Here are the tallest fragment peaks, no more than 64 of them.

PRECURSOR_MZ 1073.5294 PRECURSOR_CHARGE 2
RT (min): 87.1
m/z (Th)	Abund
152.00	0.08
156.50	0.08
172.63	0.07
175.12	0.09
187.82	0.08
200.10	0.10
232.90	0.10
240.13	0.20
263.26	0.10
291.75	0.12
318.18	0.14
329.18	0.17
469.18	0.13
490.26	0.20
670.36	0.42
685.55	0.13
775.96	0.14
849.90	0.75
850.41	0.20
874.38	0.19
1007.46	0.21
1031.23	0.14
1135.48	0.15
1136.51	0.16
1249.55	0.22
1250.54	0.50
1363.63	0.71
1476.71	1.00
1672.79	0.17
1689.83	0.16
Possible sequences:
1. ASVAQNVILNETK(+58.01)DDATGNK (0.35)
2. something else (0.65)
Observed mass: 2145.044 Da
Annotation: y13 1476.71, y12 1363.63, y11 1250.54, b7 670.36, y9 1007.46, y5 490.26, b3-H2O 240.13, y15-NH3 1672.79, b4 329.18, y15 1689.83, y10 1136.51, y3 318.18, int(AQ) 200.10

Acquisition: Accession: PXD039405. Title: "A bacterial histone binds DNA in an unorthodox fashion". Sample conditions: organism: Bdellovibrio bacteriovorus; material: cells; extract: whole cell extract; method: Q Exactive, HCD, 120 min gradient. Proteolytic enzyme: trypsin. The fragments were produced by HCD.